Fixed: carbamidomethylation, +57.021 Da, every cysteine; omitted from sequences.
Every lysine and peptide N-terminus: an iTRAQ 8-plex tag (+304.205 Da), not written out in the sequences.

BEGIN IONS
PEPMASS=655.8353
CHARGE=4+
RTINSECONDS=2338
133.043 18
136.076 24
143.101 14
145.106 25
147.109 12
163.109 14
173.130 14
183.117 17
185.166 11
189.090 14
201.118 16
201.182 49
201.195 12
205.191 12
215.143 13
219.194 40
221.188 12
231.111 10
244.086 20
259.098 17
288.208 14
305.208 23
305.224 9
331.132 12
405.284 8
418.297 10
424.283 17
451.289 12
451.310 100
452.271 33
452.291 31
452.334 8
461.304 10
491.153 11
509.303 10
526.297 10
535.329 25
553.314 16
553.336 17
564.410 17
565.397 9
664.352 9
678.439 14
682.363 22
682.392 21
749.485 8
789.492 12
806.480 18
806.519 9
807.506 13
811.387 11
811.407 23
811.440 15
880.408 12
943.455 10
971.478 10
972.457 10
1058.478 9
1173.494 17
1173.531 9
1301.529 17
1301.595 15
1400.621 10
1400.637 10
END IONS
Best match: FTEECSDQVITSLGANLK
Confidence: 0.99
PTMs: only the fixed ones
Theoretical neutral mass: 2619.3675 Da
Mass error: -21.1 ppm
Matched intensity: 29%
Bond coverage: 11 of 17
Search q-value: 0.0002
Neutral mass: 2619.312 Da
Peak annotations:
ion	m/z
y1	451.31
b4	811.41
b3	682.36
C(cam) immonium	133.04
y2	564.41
b7	1173.49
a1	424.28
b2	553.34
y3	678.44
y5-NH3	789.49
CSDQ internal	491.15
b9	1400.64
b3-H2O	664.35
y5	806.52
b6	1058.48
y4	749.49

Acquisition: Taxonomy: Arachis hypogaea. Digested with trypsin. Instrument of acquisition: TripleTOF 5600.